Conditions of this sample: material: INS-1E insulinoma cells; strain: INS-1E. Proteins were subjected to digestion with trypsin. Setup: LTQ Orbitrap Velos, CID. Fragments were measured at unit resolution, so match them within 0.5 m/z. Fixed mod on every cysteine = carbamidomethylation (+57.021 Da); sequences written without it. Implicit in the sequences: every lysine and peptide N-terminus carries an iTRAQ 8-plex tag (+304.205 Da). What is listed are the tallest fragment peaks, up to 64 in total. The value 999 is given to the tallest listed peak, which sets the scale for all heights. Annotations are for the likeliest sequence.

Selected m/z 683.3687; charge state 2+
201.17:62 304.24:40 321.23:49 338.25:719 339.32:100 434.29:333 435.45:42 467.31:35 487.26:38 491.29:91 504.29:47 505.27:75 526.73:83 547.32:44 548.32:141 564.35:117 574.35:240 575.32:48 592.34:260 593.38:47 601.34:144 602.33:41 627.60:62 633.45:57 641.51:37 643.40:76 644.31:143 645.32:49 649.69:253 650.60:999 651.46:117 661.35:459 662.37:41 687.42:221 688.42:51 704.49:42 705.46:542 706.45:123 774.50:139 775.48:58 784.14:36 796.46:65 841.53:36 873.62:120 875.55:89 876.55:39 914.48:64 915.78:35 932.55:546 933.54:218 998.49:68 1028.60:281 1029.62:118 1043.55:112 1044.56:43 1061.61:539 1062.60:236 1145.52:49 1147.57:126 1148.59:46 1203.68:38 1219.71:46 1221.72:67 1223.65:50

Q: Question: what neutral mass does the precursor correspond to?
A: 1364.723 Da, the result of (m/z minus 1.00728) times 2.

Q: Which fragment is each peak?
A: y2 +YR 338.25, y3 +E 467.31, y5 +PP 661.35, y6 +I 774.50, y7 +T 875.55, y8 +G 932.55, b1 +E 434.29, b2 +G 491.29, b3 +T 592.34, b4 +I 705.46, b7 +PPE 1028.60, y2-NH3 321.23, y4-NH3 547.32, y5-H2O 643.40, y5-NH3 644.31, y8-H2O 914.48, b3-H2O 574.35, b4-H2O 687.42, y4 or a3 564.35, b1 M+1 435.45, b3 M+1 593.38, y5-NH3 M+1 645.32, y5 M+1 662.37, b4-H2O M+1 688.42, b4 M+1 706.45, y6 M+1 775.48, y7 M+1 876.55, y8 M+1 933.54, b7 M+1 1029.62

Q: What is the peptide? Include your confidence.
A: EGTIPPEYR (99%)

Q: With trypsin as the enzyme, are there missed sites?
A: None were missed.

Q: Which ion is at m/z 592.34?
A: m/z 592.34 is labelled b3, which refers to the first 3 residues (EGT), charge 1+.